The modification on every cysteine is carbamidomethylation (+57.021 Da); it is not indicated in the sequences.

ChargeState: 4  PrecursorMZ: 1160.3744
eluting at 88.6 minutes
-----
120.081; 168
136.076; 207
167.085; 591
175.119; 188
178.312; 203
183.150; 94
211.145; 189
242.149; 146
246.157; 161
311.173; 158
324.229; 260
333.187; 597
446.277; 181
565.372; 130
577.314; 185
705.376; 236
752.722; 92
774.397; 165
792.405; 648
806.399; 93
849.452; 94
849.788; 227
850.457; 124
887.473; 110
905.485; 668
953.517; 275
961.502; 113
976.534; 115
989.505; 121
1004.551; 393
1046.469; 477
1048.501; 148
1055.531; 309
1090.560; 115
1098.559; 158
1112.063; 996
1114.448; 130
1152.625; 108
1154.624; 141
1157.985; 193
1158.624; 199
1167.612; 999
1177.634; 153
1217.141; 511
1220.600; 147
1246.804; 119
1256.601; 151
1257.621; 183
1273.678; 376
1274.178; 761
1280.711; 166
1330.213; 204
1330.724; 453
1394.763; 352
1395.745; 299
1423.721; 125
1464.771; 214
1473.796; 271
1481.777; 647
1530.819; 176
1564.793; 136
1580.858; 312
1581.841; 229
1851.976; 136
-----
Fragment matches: y1+ +R = 175.119 | y2+ +A = 246.157 | y3+ +S = 333.187 | y4+ +L = 446.277 | y5+ +M = 577.314 | y6+ +Q = 705.376 | y7+ +S = 792.405 | y8+ +I = 905.485 | y9+ +V = 1004.551 | y10+ +Y = 1167.612 | y11+ +L = 1280.711 | y12+ +N = 1394.763 | y13+ +S = 1481.777 | y14+ +V = 1580.858 | y17+ +SAL = 1851.976 | b8+ = 1046.469 | b10+ +PI = 1256.601 | b17++ = 1055.531 | b18++ +I = 1112.063 | b20++ +PI = 1217.141 | b21++ +I = 1273.678 | b21+++ = 849.452 | b22++ +L = 1330.213 | y7-H2O+ = 774.397 | y8-H2O+ = 887.473 | y13-NH3+ = 1464.771 | b16-H2O++ = 989.505 | internal-PI-CO = 183.150 | internal-PI = 211.145 | internal-LQ = 242.149 | internal-IPI = 324.229 | internal-PIILQ = 565.372 | Imm-F = 120.081 | Imm-Y = 136.076 | b21+++ isotope = 849.788 | b21++ isotope = 1274.178 | b22++ isotope = 1330.724
Interpretation: YRGQYNTYPIKLFYTSNIPIILQSALVSNLYVISQMLSAR (high)
Modified residues: none | Elemental formula: C215H337N53O59S | Matched intensity: 72% | Backbone bonds with an ion: 22 of 39 | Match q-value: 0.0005 | Stretches of unproven order: Y1-Y8, P9-I10, K11-N17, P19-I20, S24-L26

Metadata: Organism: Homo sapiens. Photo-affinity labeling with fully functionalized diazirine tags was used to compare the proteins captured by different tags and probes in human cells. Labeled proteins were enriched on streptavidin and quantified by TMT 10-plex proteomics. Cleavage enzyme: trypsin. Instrument: Orbitrap Fusion Lumos, HCD.